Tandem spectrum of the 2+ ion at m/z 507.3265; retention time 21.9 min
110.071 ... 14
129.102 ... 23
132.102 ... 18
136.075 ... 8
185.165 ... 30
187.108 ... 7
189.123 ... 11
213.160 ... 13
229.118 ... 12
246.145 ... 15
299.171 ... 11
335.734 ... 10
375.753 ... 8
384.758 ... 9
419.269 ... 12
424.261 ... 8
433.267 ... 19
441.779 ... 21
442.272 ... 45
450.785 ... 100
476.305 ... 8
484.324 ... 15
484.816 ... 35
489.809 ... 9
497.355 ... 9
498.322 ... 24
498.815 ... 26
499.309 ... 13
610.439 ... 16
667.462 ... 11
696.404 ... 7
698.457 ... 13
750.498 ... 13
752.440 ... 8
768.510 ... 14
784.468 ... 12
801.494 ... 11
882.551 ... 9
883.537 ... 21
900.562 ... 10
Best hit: IVRKIGTNL - low; else LVKRGITNL - low
The fragments do not clearly separate these candidates.
Annotation, assuming the first:
110.071 ... 14 <n/a>
129.102 ... 23 <n/a>
132.102 ... 18 <y1>
136.075 ... 8 <n/a>
185.165 ... 30 <a2>
187.108 ... 7 <n/a>
189.123 ... 11 <n/a>
213.160 ... 13 <b2>
229.118 ... 12 <y2-NH3>
246.145 ... 15 <y2>
299.171 ... 11 <n/a>
335.734 ... 10 <n/a>
375.753 ... 8 <b7-H2O 2+>
384.758 ... 9 <b7 2+>
419.269 ... 12 <n/a>
424.261 ... 8 <n/a>
433.267 ... 19 <b8-NH3 2+>
441.779 ... 21 <b8 2+>
442.272 ... 45 <y8-NH3 2+>
450.785 ... 100 <y8 2+>
476.305 ... 8 <n/a>
484.324 ... 15 <n/a>
484.816 ... 35 <n/a>
489.809 ... 9 <n/a>
497.355 ... 9 <b4>
498.322 ... 24 <prec-H2O 2+>
498.815 ... 26 <prec-NH3 2+>
499.309 ... 13 <n/a>
610.439 ... 16 <b5>
667.462 ... 11 <b6>
696.404 ... 7 <n/a>
698.457 ... 13 <n/a>
750.498 ... 13 <b7-H2O>
752.440 ... 8 <n/a>
768.510 ... 14 <b7>
784.468 ... 12 <y7-NH3>
801.494 ... 11 <y7>
882.551 ... 9 <b8>
883.537 ... 21 <y8-NH3>
900.562 ... 10 <y8>

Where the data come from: The specimen is from Homo sapiens. Experimental condition: strain: LP-1; material: cell line MHC class I immunopeptides; extract: 50% acetonitrile C18 elution. Which protease was used? None; the peptides were measured undigested. Mass spectrometer Q Exactive, fragmentation HCD.